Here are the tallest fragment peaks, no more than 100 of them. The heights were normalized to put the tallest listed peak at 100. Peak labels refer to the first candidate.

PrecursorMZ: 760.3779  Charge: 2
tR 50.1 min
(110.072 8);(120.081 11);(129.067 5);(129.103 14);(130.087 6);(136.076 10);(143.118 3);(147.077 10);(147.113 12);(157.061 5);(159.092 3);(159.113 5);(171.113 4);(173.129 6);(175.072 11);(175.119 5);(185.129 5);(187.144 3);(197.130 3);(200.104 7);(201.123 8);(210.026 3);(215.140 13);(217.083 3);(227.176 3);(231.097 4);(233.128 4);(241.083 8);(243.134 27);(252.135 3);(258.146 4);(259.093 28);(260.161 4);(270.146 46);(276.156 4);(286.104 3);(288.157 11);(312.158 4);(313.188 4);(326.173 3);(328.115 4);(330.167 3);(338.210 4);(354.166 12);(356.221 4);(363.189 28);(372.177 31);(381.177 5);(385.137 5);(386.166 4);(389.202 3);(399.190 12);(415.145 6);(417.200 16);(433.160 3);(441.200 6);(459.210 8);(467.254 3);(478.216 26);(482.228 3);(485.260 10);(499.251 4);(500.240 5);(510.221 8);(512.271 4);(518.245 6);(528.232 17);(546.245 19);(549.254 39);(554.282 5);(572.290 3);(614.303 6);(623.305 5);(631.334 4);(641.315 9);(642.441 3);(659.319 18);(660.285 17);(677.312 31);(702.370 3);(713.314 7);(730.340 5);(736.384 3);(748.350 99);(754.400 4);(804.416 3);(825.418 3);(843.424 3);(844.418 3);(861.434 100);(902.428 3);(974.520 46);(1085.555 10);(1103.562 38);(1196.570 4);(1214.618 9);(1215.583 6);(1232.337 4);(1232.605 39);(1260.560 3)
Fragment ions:
mz,ion
861.434,y8
748.350,y7
270.146,b3-H2O
974.520,y9
1232.605,y11
549.254,y5
1103.562,y10
372.177,int. IEE
677.312,y6
259.093,int. EE
363.189,y3
243.134,int. IE
478.216,y4
546.245,b5
528.232,b5-H2O
660.285,y6-NH3
417.200,b4
129.103,y1-H2O
215.140,int. IE-CO
147.113,y1
354.166,int. IEE-H2O
399.190,b4-H2O
288.157,b3
175.072,b2
1085.555,y10-H2O
485.260,int. IEEI
147.077,a2
641.315,b6-H2O
201.123,int. SI
459.210,int. SIEE
241.083,int. EE-H2O
200.104,int. AQ
130.087,y1-NH3
1215.583,y11-NH3
173.129,int. SI-CO
518.245,a5
157.061,b2-H2O
730.340,y7-H2O
185.129,int. LA
313.188,int. LAQ
258.146,y2-H2O
386.166,int. AQAD
260.161,a3
338.210,int. EIL-H2O
312.158,int. SIE-H2O
276.156,y2
754.400,b7-H2O
231.097,int. EE-CO
356.221,int. EIL
389.202,a4
330.167,int. SIE
217.083,int. SE
843.424,y8-H2O
227.176,int. IL
Peptide call: SSIEEILAQADSEK, probability 0.99
PTMs: none
Chemical formula: C63H106N16O27
Precursor error: -0.1 ppm
Intensity explained: 80%
Backbone bonds with an ion: 12 of 13
Source protein: Chromosome 1, complete genome (FG01215.1, I1RCB2)
Protein positions: 160-173
Observed mass: 1518.741 Da

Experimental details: Species: Fusarium graminearum. Recorded for this sample: extract: stress granule-enriched fraction. The peptides come from proteins digested with trypsin. Acquired on Q Exactive.